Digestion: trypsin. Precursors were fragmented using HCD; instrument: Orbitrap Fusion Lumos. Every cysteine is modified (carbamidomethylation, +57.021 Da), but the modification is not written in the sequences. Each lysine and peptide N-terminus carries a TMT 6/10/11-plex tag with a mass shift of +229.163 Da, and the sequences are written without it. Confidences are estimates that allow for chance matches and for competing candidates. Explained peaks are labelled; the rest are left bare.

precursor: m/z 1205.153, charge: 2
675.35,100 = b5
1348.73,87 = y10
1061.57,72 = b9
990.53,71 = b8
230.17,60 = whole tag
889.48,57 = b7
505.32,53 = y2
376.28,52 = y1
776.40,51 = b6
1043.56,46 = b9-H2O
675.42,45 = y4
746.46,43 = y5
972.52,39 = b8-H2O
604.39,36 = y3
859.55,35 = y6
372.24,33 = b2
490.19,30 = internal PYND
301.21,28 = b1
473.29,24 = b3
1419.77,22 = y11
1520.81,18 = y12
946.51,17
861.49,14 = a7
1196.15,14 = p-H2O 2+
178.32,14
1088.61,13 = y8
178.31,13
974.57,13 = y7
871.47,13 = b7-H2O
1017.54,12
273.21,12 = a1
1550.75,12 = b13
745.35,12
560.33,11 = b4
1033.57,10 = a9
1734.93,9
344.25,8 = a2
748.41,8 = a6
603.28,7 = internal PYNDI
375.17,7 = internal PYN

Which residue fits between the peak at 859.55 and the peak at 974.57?
Here the gap is 115.02, a match for aspartate (D) with its residue mass of 115.03.

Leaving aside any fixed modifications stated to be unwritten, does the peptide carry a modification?
No modification to report.

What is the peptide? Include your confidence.
AATSDTLTAPYNDIAAVEK, 99%

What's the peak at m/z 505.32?
The identity of the m/z 505.32 peak is y2: the last 2 residues (EK), charge 1+.

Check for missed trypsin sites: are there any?
The peptide contains none.